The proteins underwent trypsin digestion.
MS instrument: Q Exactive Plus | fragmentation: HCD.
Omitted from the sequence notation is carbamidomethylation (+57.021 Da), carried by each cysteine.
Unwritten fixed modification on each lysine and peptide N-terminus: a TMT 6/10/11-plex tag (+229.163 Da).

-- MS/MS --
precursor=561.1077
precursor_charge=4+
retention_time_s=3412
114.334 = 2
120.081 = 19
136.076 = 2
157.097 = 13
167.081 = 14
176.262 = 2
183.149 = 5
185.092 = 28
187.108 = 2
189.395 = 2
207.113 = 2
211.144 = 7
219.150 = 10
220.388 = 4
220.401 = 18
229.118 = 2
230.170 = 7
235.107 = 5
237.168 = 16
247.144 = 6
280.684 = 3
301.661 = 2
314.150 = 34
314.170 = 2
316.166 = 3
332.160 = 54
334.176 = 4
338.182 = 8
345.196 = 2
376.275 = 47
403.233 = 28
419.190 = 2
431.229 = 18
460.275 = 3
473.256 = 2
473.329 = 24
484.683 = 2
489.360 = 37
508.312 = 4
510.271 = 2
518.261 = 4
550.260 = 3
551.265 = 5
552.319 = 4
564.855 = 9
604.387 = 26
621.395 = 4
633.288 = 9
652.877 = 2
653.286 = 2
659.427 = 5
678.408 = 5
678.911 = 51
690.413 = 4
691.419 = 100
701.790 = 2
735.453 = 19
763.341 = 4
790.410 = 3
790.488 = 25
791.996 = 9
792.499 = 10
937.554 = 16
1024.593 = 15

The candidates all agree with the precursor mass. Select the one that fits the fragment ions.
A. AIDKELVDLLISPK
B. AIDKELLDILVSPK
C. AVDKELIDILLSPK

Candidate B: AIDKELLDILVSPK.

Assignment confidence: high
Labelled peaks: 230.170 [cleaved tag], 237.168 [y2^2], 280.684 [y3^2], 376.275 [y1], 473.329 [y2], 508.312 [b5^2], 564.855 [b6^2], 621.395 [b7^2], 659.427 [y4], 678.911 [b8^2], 735.453 [b9^2], 791.996 [b10^2], 792.499 [b10^2 iso1]